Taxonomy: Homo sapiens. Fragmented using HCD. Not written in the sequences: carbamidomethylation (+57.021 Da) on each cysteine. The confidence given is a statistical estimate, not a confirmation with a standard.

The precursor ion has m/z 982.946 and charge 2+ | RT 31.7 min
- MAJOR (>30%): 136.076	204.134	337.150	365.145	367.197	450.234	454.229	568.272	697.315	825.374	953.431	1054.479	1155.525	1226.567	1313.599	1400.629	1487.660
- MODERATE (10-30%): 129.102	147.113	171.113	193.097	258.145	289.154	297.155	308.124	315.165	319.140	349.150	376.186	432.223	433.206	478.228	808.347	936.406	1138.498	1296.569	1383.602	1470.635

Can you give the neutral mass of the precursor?
Computed: 1963.877 Da. Method: (m/z − 1.00728) × 2.

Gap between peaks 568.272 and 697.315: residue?
Peak-to-peak difference 129.043; matches glutamate (E), residue mass 129.043.

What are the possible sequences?
LGSGYSSSATTQQENSYGK
P(correct): 0.99

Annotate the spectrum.
129.102 = y1-H2O; 136.076 = immonium Y; 147.113 = y1; 171.113 = b2; 204.134 = y2; 258.145 = b3; 297.155 = b4-H2O; 308.124 = SGY internal; 315.165 = b4; 365.145 = NSY internal; 367.197 = y3; 450.234 = a5; 454.229 = y4; 478.228 = b5; 568.272 = y5; 697.315 = y6; 808.347 = y7-NH3; 825.374 = y7; 936.406 = y8-NH3; 953.431 = y8; 1054.479 = y9; 1138.498 = y10-NH3; 1155.525 = y10; 1226.567 = y11; 1296.569 = y12-NH3; 1313.599 = y12; 1383.602 = y13-NH3; 1400.629 = y13; 1470.635 = y14-NH3; 1487.660 = y14

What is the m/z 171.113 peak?
The ion at m/z 171.113 is b2, corresponding to the first 2 residues (LG), charge 1+.

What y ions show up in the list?
y1, y2, y3, y4, y5, y6, y7, y8, y9, y10, y11, y12, y13 and y14.

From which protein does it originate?
Synemin (SYNM, O15061), residues 399 to 417.

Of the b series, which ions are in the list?
b2, b3, b4 and b5.